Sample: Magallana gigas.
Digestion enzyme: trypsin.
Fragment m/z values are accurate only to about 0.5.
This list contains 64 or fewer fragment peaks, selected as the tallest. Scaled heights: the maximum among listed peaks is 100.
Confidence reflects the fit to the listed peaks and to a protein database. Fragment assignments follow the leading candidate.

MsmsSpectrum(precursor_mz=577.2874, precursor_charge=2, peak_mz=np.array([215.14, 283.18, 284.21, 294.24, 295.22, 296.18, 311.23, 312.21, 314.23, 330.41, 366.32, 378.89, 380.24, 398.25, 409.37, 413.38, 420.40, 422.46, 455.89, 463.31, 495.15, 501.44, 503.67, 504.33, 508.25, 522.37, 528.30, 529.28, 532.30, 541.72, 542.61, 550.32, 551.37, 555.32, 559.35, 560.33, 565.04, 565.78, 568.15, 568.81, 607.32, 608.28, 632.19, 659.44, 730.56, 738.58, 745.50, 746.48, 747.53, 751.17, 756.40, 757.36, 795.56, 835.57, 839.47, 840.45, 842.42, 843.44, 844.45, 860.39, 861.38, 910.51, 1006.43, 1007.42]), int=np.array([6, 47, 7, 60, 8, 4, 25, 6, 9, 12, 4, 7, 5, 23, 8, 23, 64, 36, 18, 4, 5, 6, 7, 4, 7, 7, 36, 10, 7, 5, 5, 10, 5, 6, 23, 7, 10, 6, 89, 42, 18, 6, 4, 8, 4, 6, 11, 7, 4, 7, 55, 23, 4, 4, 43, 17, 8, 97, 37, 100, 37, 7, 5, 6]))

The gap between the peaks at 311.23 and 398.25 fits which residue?
Gap of 87.02 observed, consistent with residue mass 87.03 for serine (S).

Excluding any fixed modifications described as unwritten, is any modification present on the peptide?
Negative.

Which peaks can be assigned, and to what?
294.24 [y2 +FK], 409.37 [y3 +D], 522.37 [y4 +I], 659.44 [y5 +H], 330.41 [y5(2+)], 756.40 [y6 +P], 378.89 [y6(2+)], 843.44 [y7 +S], 422.46 [y7(2+)], 311.23 [b2 +FY], 398.25 [b3 +S], 632.19 [b5 +PH], 745.50 [b6 +I], 860.39 [b7 +D], 1007.42 [b8 +F], 413.38 [y7-H2O(2+)], 380.24 [b3-H2O], 842.42 [b7-H2O], 283.18 [a2], 568.15 [p-H2O(2+)], 746.48 [b6 M+1], 757.36 [y6 M+1], 844.45 [y7 M+1], 861.38 [b7 M+1]

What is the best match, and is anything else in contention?
1. FYSPHIDFK (confidence 99%)